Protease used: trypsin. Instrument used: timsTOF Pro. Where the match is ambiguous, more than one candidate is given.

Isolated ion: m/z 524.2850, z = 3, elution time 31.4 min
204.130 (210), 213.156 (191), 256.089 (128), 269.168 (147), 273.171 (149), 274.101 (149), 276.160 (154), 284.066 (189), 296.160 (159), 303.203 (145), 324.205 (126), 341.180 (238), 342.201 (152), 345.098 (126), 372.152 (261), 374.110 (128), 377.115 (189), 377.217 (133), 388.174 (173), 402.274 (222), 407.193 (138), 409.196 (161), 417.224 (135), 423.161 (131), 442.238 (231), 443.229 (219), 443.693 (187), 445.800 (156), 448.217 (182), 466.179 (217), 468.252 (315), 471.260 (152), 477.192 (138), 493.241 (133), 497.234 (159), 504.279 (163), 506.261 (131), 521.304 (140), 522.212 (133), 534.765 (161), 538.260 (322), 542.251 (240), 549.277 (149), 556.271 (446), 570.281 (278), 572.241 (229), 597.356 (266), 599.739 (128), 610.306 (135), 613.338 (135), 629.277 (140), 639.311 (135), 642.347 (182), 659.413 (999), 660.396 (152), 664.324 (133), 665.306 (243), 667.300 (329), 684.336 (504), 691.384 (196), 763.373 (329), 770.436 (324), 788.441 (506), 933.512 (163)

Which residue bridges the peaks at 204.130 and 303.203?
For a gap of 99.073, the match is valine (V), with residue mass 99.068.

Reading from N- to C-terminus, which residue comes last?
K, lysine.

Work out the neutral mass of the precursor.
The expression (m/z − 1.00728) × 3 evaluates to 1569.833 Da.

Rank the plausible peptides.
QIAENAGVEGSIVVGK (prob. 0.99)

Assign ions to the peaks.
204.130 y2; 296.160 b3-17; 303.203 y3; 372.152 int(ENAG); 402.274 y4; 442.238 b4; 538.260 b5-18; 556.271 b5; 659.413 y7; 667.300 b7-17; 684.336 b7; 770.436 y8-18; 788.441 y8

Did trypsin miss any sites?
None were missed.

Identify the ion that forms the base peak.
Ion: y7. m/z: 659.413. Corresponds to the last 7 residues (GSIVVGK), charge 1+.

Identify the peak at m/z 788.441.
Ion y8 is the peak at m/z 788.441: the last 8 residues (EGSIVVGK), charge 1+.

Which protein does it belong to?
Chaperonin GroEL (groEL, B8H163), residues 453 to 468.